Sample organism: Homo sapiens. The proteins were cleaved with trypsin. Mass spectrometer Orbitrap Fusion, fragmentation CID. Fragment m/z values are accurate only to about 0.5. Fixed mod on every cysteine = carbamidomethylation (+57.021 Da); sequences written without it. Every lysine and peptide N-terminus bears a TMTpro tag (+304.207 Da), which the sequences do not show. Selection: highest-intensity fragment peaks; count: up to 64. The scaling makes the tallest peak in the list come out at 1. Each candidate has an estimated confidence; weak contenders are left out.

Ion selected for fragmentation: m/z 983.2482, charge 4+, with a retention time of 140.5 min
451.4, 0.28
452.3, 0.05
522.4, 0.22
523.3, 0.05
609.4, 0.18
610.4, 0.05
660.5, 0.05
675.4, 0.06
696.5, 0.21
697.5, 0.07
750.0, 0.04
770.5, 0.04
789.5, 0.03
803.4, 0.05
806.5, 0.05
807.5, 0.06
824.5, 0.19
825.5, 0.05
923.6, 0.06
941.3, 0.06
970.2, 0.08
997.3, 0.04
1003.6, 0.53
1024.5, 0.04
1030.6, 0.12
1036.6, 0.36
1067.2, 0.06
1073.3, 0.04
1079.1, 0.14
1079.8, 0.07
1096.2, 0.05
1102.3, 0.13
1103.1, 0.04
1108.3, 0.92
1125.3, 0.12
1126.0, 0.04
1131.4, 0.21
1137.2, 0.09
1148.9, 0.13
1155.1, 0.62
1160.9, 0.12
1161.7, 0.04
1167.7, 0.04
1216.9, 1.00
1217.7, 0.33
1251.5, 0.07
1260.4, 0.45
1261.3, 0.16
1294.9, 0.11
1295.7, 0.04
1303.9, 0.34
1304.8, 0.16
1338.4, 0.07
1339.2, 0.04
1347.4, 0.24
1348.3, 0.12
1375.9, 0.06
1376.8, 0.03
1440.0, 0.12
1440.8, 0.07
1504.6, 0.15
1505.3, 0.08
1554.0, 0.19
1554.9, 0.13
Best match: no reliable match